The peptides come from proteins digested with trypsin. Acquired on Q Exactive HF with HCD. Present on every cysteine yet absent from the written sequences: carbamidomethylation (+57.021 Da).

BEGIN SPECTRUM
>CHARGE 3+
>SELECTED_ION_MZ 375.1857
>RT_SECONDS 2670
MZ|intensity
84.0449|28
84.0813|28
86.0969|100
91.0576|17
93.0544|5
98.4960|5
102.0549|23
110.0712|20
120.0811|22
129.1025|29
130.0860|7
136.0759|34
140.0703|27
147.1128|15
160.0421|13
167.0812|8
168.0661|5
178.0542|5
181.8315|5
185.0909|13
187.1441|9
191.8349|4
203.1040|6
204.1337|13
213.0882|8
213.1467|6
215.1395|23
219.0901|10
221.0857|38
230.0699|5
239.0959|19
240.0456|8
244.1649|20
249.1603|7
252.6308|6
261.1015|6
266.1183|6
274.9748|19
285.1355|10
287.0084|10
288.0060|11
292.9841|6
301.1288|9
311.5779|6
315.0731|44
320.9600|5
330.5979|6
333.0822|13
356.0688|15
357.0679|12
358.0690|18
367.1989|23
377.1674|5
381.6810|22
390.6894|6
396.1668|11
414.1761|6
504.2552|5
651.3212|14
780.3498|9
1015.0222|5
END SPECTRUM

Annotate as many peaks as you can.
E-H2O immonium = 84.04; K-NH3 immonium = 84.08; L/I immonium = 86.10; a(1) = 102.05; H immonium = 110.07; F immonium = 120.08; y(1)-H2O = 129.10; y(1)-NH3 = 130.09; Y immonium = 136.08; y(1) = 147.11; a(2) = 203.10; y(2) = 204.13; b(2)-H2O = 213.09; y(4)++ = 252.63; y(3) = 367.20; y(6)-H2O++ = 381.68; y(6)++ = 390.69; int. EFH-H2O = 396.17; int. EFH = 414.18; y(4) = 504.26; y(5) = 651.32

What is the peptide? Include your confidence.
ETLEFHYGK (99%)

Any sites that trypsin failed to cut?
No, none.